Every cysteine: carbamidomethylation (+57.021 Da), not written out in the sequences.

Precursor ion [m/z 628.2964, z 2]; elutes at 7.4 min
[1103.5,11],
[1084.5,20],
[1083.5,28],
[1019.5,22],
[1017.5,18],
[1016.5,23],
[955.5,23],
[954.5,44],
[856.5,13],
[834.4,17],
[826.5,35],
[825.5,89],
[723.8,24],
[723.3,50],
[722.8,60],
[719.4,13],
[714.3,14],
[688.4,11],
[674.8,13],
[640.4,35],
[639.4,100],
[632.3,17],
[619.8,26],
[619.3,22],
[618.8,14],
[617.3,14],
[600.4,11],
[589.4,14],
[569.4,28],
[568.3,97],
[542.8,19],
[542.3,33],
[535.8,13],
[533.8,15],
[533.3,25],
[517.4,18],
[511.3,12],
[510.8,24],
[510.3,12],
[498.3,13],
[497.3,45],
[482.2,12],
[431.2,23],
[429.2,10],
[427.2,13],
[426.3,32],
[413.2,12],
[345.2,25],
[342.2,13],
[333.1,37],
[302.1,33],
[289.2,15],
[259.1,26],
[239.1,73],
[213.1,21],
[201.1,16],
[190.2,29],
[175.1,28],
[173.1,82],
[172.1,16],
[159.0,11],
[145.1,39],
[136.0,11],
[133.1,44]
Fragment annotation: 145.1 a2, 159.0 imm W, 173.1 b2, 175.1 y1, 289.2 y2, 302.1 b3, 413.2 b4-H2O, 426.3 y3, 427.2 y3 M+1, 431.2 b4, 497.3 y4, 498.3 y4 M+1, 542.3 y9(2+), 568.3 y5, 569.4 y5 M+1, 617.3 b5, 619.3 precursor-H2O(2+), 639.4 y6, 640.4 y6 M+1, 688.4 b6, 825.5 y7, 826.5 y7 M+1, 954.5 y8, 955.5 y8 M+1, 1083.5 y9, 1084.5 y9 M+1
Candidate sequences:
  TAEEWAAAHNR [99%]
PTMs: none | Molecular formula: C53H78N18O18 | Calculated mass: 1254.5741 Da | Bonds covered: 9 of 10 | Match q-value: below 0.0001 | From protein: Heat shock protein DnaJ domain protein (Nmar_1767, A9A3W3) | Residues: 97-107 | Species: Nitrosopumilus maritimus | Precursor neutral mass: 1254.578 Da

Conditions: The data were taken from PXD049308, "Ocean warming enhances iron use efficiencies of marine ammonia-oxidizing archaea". The sample is from Nitrosopumilus maritimus SCM1. Sample conditions: strain: SCM1; material: whole cells; medium: trace metal clean medium with 1 mM ammonia. Digestion: trypsin. Recorded on Orbitrap Fusion. Fragments were measured at unit resolution, so match them within 0.5 m/z.